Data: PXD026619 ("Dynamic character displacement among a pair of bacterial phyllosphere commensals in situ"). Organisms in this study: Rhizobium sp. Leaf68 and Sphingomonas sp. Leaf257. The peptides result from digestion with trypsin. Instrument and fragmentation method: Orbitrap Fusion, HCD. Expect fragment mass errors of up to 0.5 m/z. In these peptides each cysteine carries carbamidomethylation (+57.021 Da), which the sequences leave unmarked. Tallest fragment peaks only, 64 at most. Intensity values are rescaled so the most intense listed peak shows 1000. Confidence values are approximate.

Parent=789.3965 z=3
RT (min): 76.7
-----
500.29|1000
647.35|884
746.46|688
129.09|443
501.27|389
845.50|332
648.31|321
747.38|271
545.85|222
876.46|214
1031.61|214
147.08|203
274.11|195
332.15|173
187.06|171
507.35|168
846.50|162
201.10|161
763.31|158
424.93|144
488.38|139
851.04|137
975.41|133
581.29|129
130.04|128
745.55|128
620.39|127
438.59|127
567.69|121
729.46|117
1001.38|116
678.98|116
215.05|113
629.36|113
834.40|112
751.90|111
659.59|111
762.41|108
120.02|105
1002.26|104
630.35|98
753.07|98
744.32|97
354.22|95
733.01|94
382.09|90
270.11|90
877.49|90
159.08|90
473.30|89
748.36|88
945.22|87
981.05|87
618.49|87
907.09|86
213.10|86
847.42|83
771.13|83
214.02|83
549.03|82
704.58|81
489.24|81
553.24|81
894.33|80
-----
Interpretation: GAKPM[Oxidation]FDIVDASSGEVVFPAGQK - near certain
Mods: oxidation on M5
Chemical formula: C105H164N26O34S
Theoretical neutral mass: 2365.1624 Da
Error: +2.2 ppm
Assigned peaks: 500.29 (y5), 647.35 (y6), 746.46 (y7), 845.50 (y8), 747.38 (y7 13C), 545.85 (b10(2+)), 876.46 (b8), 1031.61 (y10), 147.08 (y1), 332.15 (y3), 846.50 (y8 13C), 763.31 (b7), 488.38 (b9(2+)), 975.41 (b9), 581.29 (b11(2+)), 629.36 (y6-H2O), 120.02 (F immonium), 354.22 (b4), 877.49 (b8 13C), 473.30 (a5)